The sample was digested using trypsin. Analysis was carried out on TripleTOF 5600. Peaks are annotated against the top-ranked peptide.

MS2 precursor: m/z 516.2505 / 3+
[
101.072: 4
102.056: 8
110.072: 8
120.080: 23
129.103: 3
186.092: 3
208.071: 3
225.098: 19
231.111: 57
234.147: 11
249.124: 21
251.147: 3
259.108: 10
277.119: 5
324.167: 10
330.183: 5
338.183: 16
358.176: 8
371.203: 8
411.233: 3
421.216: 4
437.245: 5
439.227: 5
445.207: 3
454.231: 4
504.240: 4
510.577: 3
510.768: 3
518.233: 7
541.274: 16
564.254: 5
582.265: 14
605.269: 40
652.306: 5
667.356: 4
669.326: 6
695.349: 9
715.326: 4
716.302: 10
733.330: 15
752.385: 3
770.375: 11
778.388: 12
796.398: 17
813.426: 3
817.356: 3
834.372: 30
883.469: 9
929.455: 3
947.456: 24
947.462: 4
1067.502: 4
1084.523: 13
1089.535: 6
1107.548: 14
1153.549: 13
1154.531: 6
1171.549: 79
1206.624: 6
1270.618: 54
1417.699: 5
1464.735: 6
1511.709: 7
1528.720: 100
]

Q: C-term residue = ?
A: K, lysine.

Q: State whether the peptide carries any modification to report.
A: Yes, as follows: oxidation on M10.

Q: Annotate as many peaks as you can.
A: y2 +SK (234.147), y3 +H (371.203), y4 +M[+15.9949] (518.233), y5 +S (605.269), y6 +Q (733.330), y7 +T (834.372), y8 +L (947.462), y9 +H (1084.523), y10 +S (1171.549), y11 +V (1270.618), y12 +F (1417.699), b2 +EF (277.119), y1-18 (129.103), y5-64 (541.274), y6-18 (715.326), y6-17 (716.302), y7-64 (770.375), y7-17 (817.356), y8-64 (883.469), y8-18 (929.455), y9-17 (1067.502), y10-64 (1107.548), y10-18 (1153.549), y10-17 (1154.531), y11-64 (1206.624), b2-18 (259.108), b3-18 (358.176), b4-18 (445.207), b5-18 (582.265), b6-18 (695.349), b7-18 (796.398), a1 (102.056), a2 (249.124), prec-17^3+ (510.577), internal SH (225.098), internal VSH (324.167), internal SHL (338.183), internal SHLT (439.227), imm Q (101.072), imm H (110.072), imm F (120.080)

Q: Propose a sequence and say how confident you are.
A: EFVSHLTQSM[+15.9949]HSK (confidence 0.99)